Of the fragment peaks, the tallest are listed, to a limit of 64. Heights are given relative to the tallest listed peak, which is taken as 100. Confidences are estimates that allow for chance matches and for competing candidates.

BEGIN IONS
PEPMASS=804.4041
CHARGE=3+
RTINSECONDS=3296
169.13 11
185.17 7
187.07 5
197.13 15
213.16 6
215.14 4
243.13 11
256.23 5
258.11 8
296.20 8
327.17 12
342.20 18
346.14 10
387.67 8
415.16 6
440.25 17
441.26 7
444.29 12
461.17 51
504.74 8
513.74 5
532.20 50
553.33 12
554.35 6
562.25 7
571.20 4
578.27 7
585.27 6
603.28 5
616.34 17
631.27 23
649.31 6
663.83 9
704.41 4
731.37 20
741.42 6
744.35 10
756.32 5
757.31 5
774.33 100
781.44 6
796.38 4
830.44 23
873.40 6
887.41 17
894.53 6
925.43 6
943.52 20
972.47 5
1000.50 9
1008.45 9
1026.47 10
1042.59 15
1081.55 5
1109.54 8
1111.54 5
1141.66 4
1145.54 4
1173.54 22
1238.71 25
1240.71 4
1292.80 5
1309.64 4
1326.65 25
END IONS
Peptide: [-17.0265]-QYADAVIEVLPTQLIPDDNEGK [high, 99%]
Modified residues: cyclisation to pyroglutamate on the N-terminus
Elemental formula: C107H167N25O38
Matched intensity: 58%
Bonds covered: 12 of 21
Stretches of unproven order: Q1-A3, P11-Q13, P16-D17, D18-K22
Ions assigned: VI-CO internal = 185.17, AD internal = 187.07, VI internal = 213.16, IE-CO internal = 215.14, IE internal = 243.13, ADA internal = 258.11, PTQ internal = 327.17, VIE internal = 342.20, b(3) = 346.14, y(7) 2+ = 387.67, LPTQ internal = 440.25, b(4) = 461.17, b(5) = 532.20, PTQLI internal = 553.33, y(5) = 562.25, PDDNE internal = 571.20, a(6) = 603.28, b(6) = 631.27, y(12) 2+ = 663.83, b(7) = 744.35, y(7)-H2O = 756.32, y(7)-NH3 = 757.31, y(7) = 774.33, b(8) = 873.40, y(8) = 887.41, b(9) = 972.47, y(9) = 1000.50, y(10)-NH3 = 1111.54, y(12)-NH3 = 1309.64, y(12) = 1326.65
Likely interfering peptide: RM[+15.9949]PTFFETFPVVLVDGDGIVR, 3+, precursor 804.42. Ions: y(4) = 444.29, y(6) = 616.34, b(5) = 649.31, y(7) = 731.37, b(6) = 796.38, y(8) = 830.44, b(7) = 925.43, y(9) = 943.52, b(8) = 1026.47, y(10) = 1042.59, y(11) = 1141.66, b(9) = 1173.54, y(12) = 1238.71

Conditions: The sample derives from Nicotiana benthamiana. Recorded for this sample: material: leaf; treatment: biotin labelling; extract: streptavidin enrichment of biotinylated proteins. The digest was prepared with trypsin. Mass spectrometer Q Exactive, fragmentation HCD.